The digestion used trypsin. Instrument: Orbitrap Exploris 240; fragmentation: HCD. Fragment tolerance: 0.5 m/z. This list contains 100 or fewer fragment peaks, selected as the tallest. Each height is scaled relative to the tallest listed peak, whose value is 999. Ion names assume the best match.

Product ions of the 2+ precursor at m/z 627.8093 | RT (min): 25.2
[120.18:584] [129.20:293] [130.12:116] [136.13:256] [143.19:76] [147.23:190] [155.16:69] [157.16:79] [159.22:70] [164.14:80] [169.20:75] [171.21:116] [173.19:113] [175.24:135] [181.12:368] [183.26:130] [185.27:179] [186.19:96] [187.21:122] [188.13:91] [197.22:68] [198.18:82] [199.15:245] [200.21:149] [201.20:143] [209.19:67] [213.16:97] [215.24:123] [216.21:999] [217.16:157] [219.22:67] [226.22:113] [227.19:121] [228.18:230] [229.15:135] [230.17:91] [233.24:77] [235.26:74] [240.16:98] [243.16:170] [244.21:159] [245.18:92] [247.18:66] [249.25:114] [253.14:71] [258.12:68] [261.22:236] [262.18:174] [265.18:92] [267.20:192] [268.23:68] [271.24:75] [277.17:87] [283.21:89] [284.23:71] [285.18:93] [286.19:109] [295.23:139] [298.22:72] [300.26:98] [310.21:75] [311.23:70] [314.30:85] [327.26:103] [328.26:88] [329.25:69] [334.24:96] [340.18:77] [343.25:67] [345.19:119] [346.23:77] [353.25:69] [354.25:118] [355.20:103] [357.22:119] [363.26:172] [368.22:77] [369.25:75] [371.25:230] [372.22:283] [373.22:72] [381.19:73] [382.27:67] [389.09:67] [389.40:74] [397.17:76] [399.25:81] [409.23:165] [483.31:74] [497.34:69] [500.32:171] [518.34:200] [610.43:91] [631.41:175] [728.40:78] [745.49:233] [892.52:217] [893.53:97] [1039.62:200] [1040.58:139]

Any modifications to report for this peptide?
No.

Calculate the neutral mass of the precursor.
1253.604 Da; that is (m/z − 1.00728) times 2.

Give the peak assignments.
* 147.23 = y1 +K
* 261.22 = y2 +N
* 389.40 = y3 +Q
* 518.34 = y4 +E
* 631.41 = y5 +L
* 745.49 = y6 +N
* 892.52 = y7 +F
* 1039.62 = y8 +F
* 216.21 = b2 +SQ
* 363.26 = b3 +F
* 129.20 = y1-H2O
* 371.25 = y3-H2O
* 500.32 = y4-H2O
* 728.40 = y6-NH3
* 198.18 = b2-H2O
* 199.15 = b2-NH3
* 345.19 = b3-H2O
* 120.18 = imm(F)
* 893.53 = y7 isotope
* 1040.58 = y8 isotope

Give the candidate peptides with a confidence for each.
SQFFNLEQNK
Confidence in the match: confident, 99%